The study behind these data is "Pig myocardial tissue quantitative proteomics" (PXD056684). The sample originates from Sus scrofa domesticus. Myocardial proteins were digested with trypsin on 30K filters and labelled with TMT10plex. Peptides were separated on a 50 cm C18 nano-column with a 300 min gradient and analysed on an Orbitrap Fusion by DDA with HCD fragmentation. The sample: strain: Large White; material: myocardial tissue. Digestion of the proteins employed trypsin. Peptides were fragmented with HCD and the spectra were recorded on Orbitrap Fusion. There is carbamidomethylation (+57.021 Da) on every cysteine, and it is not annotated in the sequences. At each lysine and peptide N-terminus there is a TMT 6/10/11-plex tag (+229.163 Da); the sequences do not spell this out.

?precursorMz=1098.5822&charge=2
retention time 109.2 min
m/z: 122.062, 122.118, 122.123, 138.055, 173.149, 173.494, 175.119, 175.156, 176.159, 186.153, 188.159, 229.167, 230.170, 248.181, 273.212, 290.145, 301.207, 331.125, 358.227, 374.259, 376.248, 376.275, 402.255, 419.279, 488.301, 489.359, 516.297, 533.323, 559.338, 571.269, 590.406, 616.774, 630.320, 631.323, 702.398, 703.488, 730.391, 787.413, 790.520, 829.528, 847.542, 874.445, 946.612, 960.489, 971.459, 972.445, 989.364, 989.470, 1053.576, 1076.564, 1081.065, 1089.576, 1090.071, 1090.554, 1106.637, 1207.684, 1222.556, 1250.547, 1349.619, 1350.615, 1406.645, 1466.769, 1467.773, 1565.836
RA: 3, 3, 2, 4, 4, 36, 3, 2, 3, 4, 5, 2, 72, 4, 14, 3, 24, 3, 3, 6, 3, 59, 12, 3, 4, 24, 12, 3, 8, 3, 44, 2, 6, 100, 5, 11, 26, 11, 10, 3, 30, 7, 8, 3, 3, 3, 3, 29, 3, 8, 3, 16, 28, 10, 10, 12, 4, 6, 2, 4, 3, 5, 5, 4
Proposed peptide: ATNDVGSDTCVGSITLK, probability 99%
Molecular formula: C86[13C]8H160N22[15N]2O33S | Calculated monoisotopic mass: 2195.1509 Da | Precursor error: -0.5 ppm | Intensity explained: 82% | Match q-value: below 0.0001
Matched peaks: 376.28: y1 | 489.36: y2 | 590.41: y3 | 703.49: y4 | 790.52: y5 | 847.54: y6 | 946.61: y7 | 1106.64: y8 | 1207.68: y9 | 1466.77: y12 | 1565.84: y13 | 301.21: b1 | 402.26: b2 | 516.30: b3 | 631.32: b4 | 730.39: b5 | 787.41: b6 | 874.45: b7 | 989.47: b8 | 1250.55: b10 | 1349.62: b11 | 1406.65: b12 | 829.53: y6-H2O | 971.46: b8-H2O | 972.45: b8-NH3 | 273.21: a1 | 374.26: a2 | 488.30: a3 | 702.40: a5 | 1222.56: a10 | 1089.58: parent-H2O 2+ | 1090.07: parent-NH3 2+ | 331.13: internal TND | 230.17: whole tag | 1350.62: b11 isotope | 1467.77: y12 isotope